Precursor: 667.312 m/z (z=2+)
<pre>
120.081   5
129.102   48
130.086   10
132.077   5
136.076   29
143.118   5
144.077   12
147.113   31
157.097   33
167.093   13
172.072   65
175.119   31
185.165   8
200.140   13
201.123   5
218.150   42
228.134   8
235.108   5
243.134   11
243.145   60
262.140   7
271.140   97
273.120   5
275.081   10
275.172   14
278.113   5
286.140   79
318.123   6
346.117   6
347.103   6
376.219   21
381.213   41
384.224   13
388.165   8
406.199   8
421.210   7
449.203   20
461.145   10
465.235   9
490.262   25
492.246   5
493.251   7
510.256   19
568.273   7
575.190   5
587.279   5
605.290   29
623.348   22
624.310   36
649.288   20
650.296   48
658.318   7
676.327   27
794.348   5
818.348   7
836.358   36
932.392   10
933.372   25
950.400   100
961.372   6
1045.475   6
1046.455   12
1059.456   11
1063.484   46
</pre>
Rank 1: [Carbamyl]-GAVINC[Carbamidomethyl]ADNTGAK
Reliability: near certain
Elemental formula: C52H88N18O21S
Matched intensity: 62%
Protein match: Large ribosomal subunit protein uL14 (RPL23, P62829)
Residues: 23-35
Order not fixed by the main ion series: G1-A2
Fragment matches: 129.102: y1-H2O, 130.086: y1-NH3, 144.077: a2, 147.113: y1, 172.072: b2, 200.140: y2-H2O, 201.123: y2-NH3, 218.150: y2, 228.134: int. IN, 243.145: a3, 271.140: b3, 273.120: int. NTG, 275.081: int. NC[Carbamidomethyl], 275.172: y3, 346.117: int. NC[Carbamidomethyl]A, 347.103: int. C[Carbamidomethyl]AD, 376.219: y4, 384.224: b4, 388.165: int. INC[Carbamidomethyl], 461.145: int. NC[Carbamidomethyl]AD, 490.262: y5, 587.279: y6-H2O, 605.290: y6, 676.327: y7, 818.348: y8-H2O, 836.358: y8, 932.392: y9-H2O, 933.372: y9-NH3, 950.400: y9, 1045.475: y10-H2O, 1046.455: y10-NH3, 1059.456: b10, 1063.484: y10

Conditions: The analysed material came from Homo sapiens. Experimental condition: clinical group: histologically normal; time: adult; material: CD4+ T cells; extract: basic reversed-phase peptide fractionation; method: basic reversed-phase fractionation, LTQ Orbitrap Elite; fraction: 10. Method used for fragmentation: HCD.